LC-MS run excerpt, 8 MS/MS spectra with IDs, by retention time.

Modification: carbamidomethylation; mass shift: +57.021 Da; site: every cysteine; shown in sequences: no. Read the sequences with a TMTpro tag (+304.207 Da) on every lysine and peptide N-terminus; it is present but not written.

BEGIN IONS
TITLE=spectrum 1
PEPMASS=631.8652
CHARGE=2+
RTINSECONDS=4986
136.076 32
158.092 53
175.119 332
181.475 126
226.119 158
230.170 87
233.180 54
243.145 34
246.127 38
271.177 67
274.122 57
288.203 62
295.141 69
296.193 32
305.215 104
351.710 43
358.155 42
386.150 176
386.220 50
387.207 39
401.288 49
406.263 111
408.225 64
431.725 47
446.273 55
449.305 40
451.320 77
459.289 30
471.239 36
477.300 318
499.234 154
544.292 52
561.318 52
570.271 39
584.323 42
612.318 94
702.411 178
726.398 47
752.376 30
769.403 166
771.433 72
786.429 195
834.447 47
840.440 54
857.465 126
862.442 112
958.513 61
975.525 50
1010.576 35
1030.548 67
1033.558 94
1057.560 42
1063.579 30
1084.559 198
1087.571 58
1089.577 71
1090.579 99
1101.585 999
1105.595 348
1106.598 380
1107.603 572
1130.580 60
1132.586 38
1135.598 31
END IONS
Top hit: TAPQCLLR [0.99]
Mass error: +1.7 ppm
Bonds covered: 6 of 7
Peak assignments: 175.12 -> y1; 477.30 -> b2; 786.43 -> y6; 702.41 -> b4; 386.15 -> internal PQC; 769.40 -> y6-NH3; 499.23 -> internal PQCL; 857.47 -> y7; 862.44 -> b5; 406.26 -> b1; 305.22 -> cleaved tag; 612.32 -> internal PQCLL; 271.18 -> y2-NH3; 288.20 -> y2; 840.44 -> y7-NH3; 158.09 -> y1-NH3; 544.29 -> y4-NH3; 561.32 -> y4; 975.53 -> b6; 401.29 -> y3; 834.45 -> a5; 449.31 -> a2; 387.21 -> internal CLL; 459.29 -> b2-H2O

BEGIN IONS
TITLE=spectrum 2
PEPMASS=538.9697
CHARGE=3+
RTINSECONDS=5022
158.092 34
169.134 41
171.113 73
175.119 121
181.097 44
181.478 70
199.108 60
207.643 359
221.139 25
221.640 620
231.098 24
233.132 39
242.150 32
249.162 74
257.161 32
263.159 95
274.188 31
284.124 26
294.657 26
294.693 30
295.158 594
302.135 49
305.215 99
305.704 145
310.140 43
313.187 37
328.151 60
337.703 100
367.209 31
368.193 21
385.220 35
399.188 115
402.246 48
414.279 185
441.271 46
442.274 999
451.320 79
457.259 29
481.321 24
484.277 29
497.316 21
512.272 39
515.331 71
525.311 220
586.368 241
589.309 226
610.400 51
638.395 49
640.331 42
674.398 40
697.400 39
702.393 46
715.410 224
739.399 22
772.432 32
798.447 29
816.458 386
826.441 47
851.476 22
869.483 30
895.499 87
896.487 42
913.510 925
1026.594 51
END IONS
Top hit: HM[+15.9949]IPTEALQVR [0.99]
Mass error: -0.7 ppm
Bonds covered: 10 of 10
Peak assignments: 442.27 -> b1; 913.51 -> y8; 221.64 -> b1(2+); 295.16 -> b2(2+); 816.46 -> y7; 586.37 -> y5; 589.31 -> b2; 715.41 -> y6; 525.31 -> b2-CH4SO; 414.28 -> a1; 175.12 -> y1; 399.19 -> internal PTEA; 305.22 -> cleaved tag; 895.50 -> y8-H2O; 171.11 -> internal PT-CO; 515.33 -> y4; 328.15 -> internal PTE; 199.11 -> internal PT; 1026.59 -> y9; 638.40 -> b3-CH4SO; 302.14 -> internal TEA; 402.25 -> y3; 702.39 -> b3; 181.10 -> internal PT-H2O; 310.14 -> internal PTE-H2O; 640.33 -> internal PTEALQ; 896.49 -> y8-NH3; 674.40 -> a3; 697.40 -> y6-H2O; 512.27 -> internal PTEAL; 313.19 -> internal ALQ; 385.22 -> y3-NH3; 158.09 -> y1-NH3; 257.16 -> y2-NH3; 242.15 -> internal LQ; 274.19 -> y2; 457.26 -> y8(2+); 798.45 -> y7-H2O; 284.12 -> internal TEA-H2O; 231.10 -> internal TE; 497.32 -> y4-H2O

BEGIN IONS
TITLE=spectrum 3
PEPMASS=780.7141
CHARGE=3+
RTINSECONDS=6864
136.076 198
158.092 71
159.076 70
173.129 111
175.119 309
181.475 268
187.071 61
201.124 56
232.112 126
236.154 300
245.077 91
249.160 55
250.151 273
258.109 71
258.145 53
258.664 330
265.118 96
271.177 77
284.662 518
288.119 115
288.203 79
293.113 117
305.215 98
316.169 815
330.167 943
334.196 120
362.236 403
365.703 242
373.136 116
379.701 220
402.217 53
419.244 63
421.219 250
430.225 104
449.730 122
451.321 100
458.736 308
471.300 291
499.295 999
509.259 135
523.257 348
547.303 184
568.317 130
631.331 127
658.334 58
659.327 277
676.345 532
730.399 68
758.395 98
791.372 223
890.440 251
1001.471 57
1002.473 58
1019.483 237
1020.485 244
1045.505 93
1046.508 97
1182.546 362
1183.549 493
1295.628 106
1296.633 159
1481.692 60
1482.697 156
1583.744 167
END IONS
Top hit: GHCVTGEIYEVDEQMLR [0.99]
Mass error: -0.3 ppm
Bonds covered: 16 of 16
Peak assignments: 499.30 -> b2; 330.17 -> b3(2+); 676.35 -> y5; 1183.55 -> y9 13C; 362.24 -> b1; 1182.55 -> y9; 523.26 -> b7(2+); 175.12 -> y1; 458.74 -> b6(2+); 471.30 -> a2; 659.33 -> b3; 250.15 -> b2(2+); 890.44 -> y7; 421.22 -> b5-H2O(2+); 1020.49 -> y8 13C; 1019.48 -> y8; 791.37 -> y6; 379.70 -> b4(2+); 136.08 -> immonium Y; 547.30 -> y4; 1296.63 -> y10 13C; 631.33 -> a3; 449.73 -> b6-H2O(2+); 293.11 -> internal YE; 373.14 -> internal DEQ; 288.12 -> internal TGE; 173.13 -> internal VT-CO; 1295.63 -> y10; 430.23 -> b5(2+); 758.40 -> b4; 305.22 -> cleaved tag; 1046.51 -> b7 13C; 265.12 -> internal YE-CO; 1045.51 -> b7; 245.08 -> internal DE; 288.20 -> y2; 271.18 -> y2-NH3; 258.11 -> internal EQ; 158.09 -> y1-NH3; 159.08 -> internal TG; 730.40 -> a4; 419.24 -> y3; 187.07 -> internal GE; 1481.69 -> y12; 658.33 -> y5-H2O; 1002.47 -> y8-H2O 13C; 1001.47 -> y8-H2O; 201.12 -> internal VT; 402.22 -> y3-NH3; 258.15 -> internal VTG

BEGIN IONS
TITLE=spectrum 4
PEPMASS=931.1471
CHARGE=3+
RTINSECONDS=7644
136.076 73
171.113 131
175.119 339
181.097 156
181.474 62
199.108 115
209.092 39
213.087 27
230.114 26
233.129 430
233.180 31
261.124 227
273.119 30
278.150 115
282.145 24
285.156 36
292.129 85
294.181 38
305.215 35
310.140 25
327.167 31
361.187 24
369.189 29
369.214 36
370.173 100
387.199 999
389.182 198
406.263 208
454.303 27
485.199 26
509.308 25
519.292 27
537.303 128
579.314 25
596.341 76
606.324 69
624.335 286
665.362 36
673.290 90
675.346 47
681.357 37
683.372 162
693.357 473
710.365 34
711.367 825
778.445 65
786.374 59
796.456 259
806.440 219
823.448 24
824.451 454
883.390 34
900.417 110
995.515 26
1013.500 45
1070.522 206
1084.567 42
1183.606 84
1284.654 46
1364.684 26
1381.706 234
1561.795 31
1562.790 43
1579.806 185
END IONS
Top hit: TMSSIPYQPTPTLGLNLGNDPDR [0.99]
Mass error: +0.4 ppm
Bonds covered: 17 of 22
Peak assignments: 387.20 -> y3; 711.37 -> b4; 693.36 -> b4-H2O; 824.45 -> b5; 233.13 -> internal PY-CO; 175.12 -> y1; 624.34 -> b3; 796.46 -> a5; 1381.71 -> y13; 261.12 -> internal PY; 806.44 -> b5-H2O; 406.26 -> b1; 1070.52 -> y10; 389.18 -> internal PYQ; 1579.81 -> y15; 683.37 -> a4; 181.10 -> internal PT-H2O; 171.11 -> internal LG; 537.30 -> b2; 199.11 -> internal PT; 900.42 -> y8; 370.17 -> y3-NH3; 673.29 -> y6; 292.13 -> internal YQ; 1183.61 -> y11; 596.34 -> a3; 136.08 -> immonium Y; 606.32 -> b3-H2O; 786.37 -> y7; 1284.65 -> y12; 1013.50 -> y9; 1562.79 -> y15-NH3; 1084.57 -> b7; 369.21 -> internal PTLG; 285.16 -> internal GLN; 305.22 -> cleaved tag; 883.39 -> y8-NH3; 327.17 -> internal QPT; 1561.80 -> y15-H2O; 273.12 -> y2-NH3; 369.19 -> y3-H2O; 519.29 -> b2-H2O; 213.09 -> internal DP; 1364.68 -> y13-NH3; 485.20 -> y4-NH3; 509.31 -> a2

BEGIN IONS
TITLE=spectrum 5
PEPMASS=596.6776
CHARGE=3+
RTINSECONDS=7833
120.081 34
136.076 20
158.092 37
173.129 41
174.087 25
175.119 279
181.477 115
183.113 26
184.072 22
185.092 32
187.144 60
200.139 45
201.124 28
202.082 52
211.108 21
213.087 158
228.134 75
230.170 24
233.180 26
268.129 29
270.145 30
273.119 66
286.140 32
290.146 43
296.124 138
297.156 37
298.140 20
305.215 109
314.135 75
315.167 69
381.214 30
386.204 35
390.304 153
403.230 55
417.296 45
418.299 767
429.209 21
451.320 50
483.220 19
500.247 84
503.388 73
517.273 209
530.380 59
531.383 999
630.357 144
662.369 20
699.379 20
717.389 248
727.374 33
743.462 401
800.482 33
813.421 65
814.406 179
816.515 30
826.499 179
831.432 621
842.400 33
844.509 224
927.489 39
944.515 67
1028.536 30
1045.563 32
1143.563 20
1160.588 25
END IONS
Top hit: LLPDTINSINLDR [0.99]
Mass error: -0.2 ppm
Bonds covered: 12 of 12
Peak assignments: 531.38 -> b2; 418.30 -> b1; 831.43 -> y7; 743.46 -> b4; 175.12 -> y1; 717.39 -> y6; 844.51 -> b5; 517.27 -> y4; 814.41 -> y7-NH3; 826.50 -> b5-H2O; 213.09 -> internal PD; 390.30 -> a1; 630.36 -> y5; 296.12 -> internal PDT-H2O; 305.22 -> cleaved tag; 500.25 -> y4-NH3; 314.14 -> internal PDT; 228.13 -> internal IN; 503.39 -> a2; 315.17 -> internal INS; 944.52 -> y8; 273.12 -> y2-NH3; 813.42 -> y7-H2O; 403.23 -> y3; 202.08 -> internal NS; 200.14 -> internal IN-CO; 290.15 -> y2; 173.13 -> internal SI-CO; 927.49 -> y8-NH3; 158.09 -> y1-NH3; 297.16 -> internal INS-H2O; 386.20 -> y3-NH3; 185.09 -> internal PD-CO; 1045.56 -> y9; 1028.54 -> y9-NH3; 816.52 -> a5; 201.12 -> internal SI; 183.11 -> internal SI-H2O; 174.09 -> internal NS-CO; 1160.59 -> y10; 184.07 -> internal NS-H2O; 429.21 -> internal NSIN; 699.38 -> y6-H2O; 1143.56 -> y10-NH3

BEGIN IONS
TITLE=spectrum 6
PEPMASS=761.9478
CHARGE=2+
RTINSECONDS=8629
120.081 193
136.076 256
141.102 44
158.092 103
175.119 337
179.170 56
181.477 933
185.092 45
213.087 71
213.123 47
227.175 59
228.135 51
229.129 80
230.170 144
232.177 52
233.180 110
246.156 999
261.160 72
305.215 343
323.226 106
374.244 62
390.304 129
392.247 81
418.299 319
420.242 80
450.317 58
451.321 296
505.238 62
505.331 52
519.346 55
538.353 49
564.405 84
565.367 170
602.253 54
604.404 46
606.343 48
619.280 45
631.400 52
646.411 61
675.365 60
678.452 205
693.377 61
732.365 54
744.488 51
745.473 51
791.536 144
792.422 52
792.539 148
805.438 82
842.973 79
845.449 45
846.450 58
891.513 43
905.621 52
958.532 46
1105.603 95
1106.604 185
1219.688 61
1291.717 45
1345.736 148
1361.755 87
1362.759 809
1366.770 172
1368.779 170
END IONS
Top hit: LFLLINSGDAR [0.99]
Mass error: -1.9 ppm
Bonds covered: 8 of 10
Peak assignments: 246.16 -> y2; 305.22 -> cleaved tag; 175.12 -> y1; 418.30 -> b1; 678.45 -> b3; 120.08 -> immonium F; 565.37 -> b2; 792.54 -> b4 13C; 791.54 -> b4; 390.30 -> a1; 158.09 -> y1-NH3; 1105.60 -> y10; 229.13 -> y2-NH3; 374.24 -> internal FLL; 505.24 -> y5; 732.37 -> y7; 602.25 -> y6-NH3; 958.53 -> y9; 845.45 -> y8; 619.28 -> y6

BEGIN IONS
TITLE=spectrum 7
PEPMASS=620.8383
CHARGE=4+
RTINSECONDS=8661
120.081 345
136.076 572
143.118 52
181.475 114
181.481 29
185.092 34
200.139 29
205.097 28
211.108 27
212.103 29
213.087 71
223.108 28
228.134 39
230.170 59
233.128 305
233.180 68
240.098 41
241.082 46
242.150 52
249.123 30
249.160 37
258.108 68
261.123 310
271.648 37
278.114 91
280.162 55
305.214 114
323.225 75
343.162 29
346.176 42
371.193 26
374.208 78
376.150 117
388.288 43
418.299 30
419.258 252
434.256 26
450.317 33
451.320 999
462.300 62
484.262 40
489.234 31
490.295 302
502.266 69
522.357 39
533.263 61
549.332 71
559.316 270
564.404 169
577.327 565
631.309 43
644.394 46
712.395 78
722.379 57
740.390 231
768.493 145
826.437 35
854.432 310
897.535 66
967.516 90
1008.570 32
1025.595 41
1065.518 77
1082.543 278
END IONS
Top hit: NASYNLDPYIQEFGIK [0.99]
Mass error: -0.1 ppm
Bonds covered: 12 of 15
Peak assignments: 451.32 -> y1; 136.08 -> immonium Y; 577.33 -> b3; 120.08 -> immonium F; 854.43 -> b5; 261.12 -> internal PY; 233.13 -> internal PY-CO; 490.30 -> b2; 1082.54 -> b7; 559.32 -> b3-H2O; 419.26 -> b1; 740.39 -> b4; 564.40 -> y2; 768.49 -> y4; 376.15 -> internal DPY; 305.21 -> cleaved tag; 278.11 -> internal YN; 967.52 -> b6; 374.21 -> internal PYI; 712.40 -> a4; 1065.52 -> b7-NH3; 213.09 -> internal DP; 549.33 -> a3; 502.27 -> internal PYIQ; 258.11 -> internal QE; 897.54 -> y5; 462.30 -> a2; 722.38 -> b4-H2O; 242.15 -> internal IQ; 631.31 -> internal PYIQE; 1025.60 -> y6; 240.10 -> internal QE-H2O; 228.13 -> internal NL; 826.44 -> a5; 185.09 -> internal DP-CO; 1008.57 -> y6-NH3; 489.23 -> internal LDPY; 200.14 -> internal NL-CO; 343.16 -> internal NLD; 205.10 -> internal FG; 371.19 -> internal IQE

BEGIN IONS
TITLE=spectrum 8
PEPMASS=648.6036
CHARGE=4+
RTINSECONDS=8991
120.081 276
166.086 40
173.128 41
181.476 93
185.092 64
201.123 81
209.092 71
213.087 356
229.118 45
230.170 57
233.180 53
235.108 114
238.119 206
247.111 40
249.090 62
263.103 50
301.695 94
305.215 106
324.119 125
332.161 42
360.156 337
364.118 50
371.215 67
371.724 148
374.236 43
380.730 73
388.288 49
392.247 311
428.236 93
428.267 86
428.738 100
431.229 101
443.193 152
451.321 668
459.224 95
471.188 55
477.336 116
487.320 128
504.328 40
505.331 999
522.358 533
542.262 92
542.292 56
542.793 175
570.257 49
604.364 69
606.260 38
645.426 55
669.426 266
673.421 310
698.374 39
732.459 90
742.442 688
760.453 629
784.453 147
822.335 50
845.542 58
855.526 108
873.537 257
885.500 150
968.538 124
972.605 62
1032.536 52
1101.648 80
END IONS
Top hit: SLPASLVEPDFVM[+15.9949]TDFAK [0.99]
Mass error: +0.1 ppm
Bonds covered: 13 of 17
Peak assignments: 505.33 -> b2; 742.44 -> b5-H2O; 451.32 -> y1; 760.45 -> b5; 522.36 -> y2; 213.09 -> internal PD; 360.16 -> internal PDF; 392.25 -> b1; 673.42 -> b4; 120.08 -> immonium F; 669.43 -> y3; 873.54 -> b6; 885.50 -> y5; 784.45 -> y4; 487.32 -> b2-H2O; 968.54 -> y6-CH4SO; 477.34 -> a2; 235.11 -> internal DF-CO; 855.53 -> b6-H2O; 305.22 -> cleaved tag; 459.22 -> internal PDFV; 732.46 -> a5; 201.12 -> internal SL; 1101.65 -> b8; 185.09 -> internal PD-CO; 249.09 -> internal M[+15.9949]T; 972.61 -> b7; 845.54 -> a6; 645.43 -> a4; 1032.54 -> y6; 364.12 -> internal M[+15.9949]TD; 263.10 -> internal DF; 229.12 -> internal VE; 173.13 -> internal SL-CO; 247.11 -> internal VM[+15.9949]; 606.26 -> internal PDFVM[+15.9949]

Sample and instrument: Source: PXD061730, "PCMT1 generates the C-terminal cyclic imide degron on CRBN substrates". The study covers Homo sapiens and Mus musculus. Experimental condition: run type: fraction series; material: hippocampus; tmt channels: wild type and Crbn knockout mice (4 each); fraction: 14. For digestion, trypsin was used. Setup: Orbitrap Eclipse, HCD.